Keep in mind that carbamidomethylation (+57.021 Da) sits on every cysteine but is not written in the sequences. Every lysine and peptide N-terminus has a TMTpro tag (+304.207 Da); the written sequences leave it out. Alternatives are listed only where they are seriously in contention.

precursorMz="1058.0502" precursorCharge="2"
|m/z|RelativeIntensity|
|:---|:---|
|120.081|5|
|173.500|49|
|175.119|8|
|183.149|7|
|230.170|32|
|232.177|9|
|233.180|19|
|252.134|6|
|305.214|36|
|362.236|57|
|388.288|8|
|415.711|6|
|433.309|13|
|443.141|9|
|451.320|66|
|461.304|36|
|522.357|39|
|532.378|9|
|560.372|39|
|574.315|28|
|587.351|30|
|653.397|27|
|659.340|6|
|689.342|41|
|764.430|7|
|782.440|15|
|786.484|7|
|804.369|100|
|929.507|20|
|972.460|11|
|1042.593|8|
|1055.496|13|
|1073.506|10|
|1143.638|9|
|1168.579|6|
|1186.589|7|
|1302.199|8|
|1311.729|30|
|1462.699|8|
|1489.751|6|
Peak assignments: y(1)+ +K 451.320, y(2)+ +A 522.357, y(3)+ +M 653.397, y(4)+ +E 782.440, y(5)+ +F 929.507, y(6)+ +L 1042.593, y(7)+ +T 1143.638, y(9)+ +PA 1311.729, b(1)+ +G 362.236, b(3)+ +PD 574.315, b(4)+ +D 689.342, b(5)+ +D 804.369, b(7)+ +PA 972.460, b(8)+ +T 1073.506, b(9)+ +L 1186.589, b(11)+ +FE 1462.699, y(1)-H2O+ 433.309, y(4)-H2O+ 764.430, b(8)-H2O+ 1055.496, b(9)-H2O+ 1168.579, internal-PDDD 443.141, internal-PATLFE 659.340, imm F 120.081, intact tag 305.214
Peptide: GPDDDPATLFEMAK 0.99
PTMs: only the fixed ones
Explained intensity: 67%
Backbone bonds with an ion: 11 of 13
Order not fixed by the main ion series: P2-D3, P6-A7

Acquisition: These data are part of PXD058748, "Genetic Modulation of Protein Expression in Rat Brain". Biological source: Rattus norvegicus. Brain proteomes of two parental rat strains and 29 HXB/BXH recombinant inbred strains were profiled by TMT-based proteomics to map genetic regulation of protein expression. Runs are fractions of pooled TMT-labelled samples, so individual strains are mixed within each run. Conditions of this sample: material: whole brain. The proteins were cleaved with trypsin. Instrument: Orbitrap Fusion, HCD.